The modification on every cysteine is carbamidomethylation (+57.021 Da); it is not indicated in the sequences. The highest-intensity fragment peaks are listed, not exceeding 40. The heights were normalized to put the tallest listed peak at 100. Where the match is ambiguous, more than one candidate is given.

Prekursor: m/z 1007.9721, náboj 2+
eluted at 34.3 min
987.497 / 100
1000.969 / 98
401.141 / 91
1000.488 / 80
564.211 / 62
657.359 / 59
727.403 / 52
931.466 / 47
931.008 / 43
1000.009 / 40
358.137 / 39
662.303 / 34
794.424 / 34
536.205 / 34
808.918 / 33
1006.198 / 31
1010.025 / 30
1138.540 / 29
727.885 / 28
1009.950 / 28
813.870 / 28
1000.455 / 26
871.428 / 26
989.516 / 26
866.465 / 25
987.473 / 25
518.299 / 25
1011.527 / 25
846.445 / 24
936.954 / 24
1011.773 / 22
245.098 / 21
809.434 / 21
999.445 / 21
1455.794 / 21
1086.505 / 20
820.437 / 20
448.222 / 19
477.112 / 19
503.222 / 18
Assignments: 662.303 (y6), 846.445 (y8 +AL), 1138.540 (y10 +EY), 518.299 (b4), 999.445 (precursor-NH3++)
Interpretation: FIEKDEDEYALTAEGER, 90%
Modifications: none
Elemental formula: C87H131N21O34
Theoretical neutral mass: 2013.9167 Da
Share of listed intensity explained: 9%
Cleavages seen: 4 of 16
Protein: DZANK-type domain-containing protein (NEF87_000704, A0ABY6HPD2)
Position in protein: 62-78
Neutral mass: 2013.930 Da

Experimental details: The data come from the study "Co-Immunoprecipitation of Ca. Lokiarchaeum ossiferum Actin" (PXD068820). Biological source: Candidatus Lokiarchaeum ossiferum. Sample details: material: formaldehyde-crosslinked cell lysate; treatment: anti-Lokiactin antibody pull-down; extract: immunoprecipitation, on-bead digest. Proteolysis: trypsin. Spectra were acquired on timsTOF HT.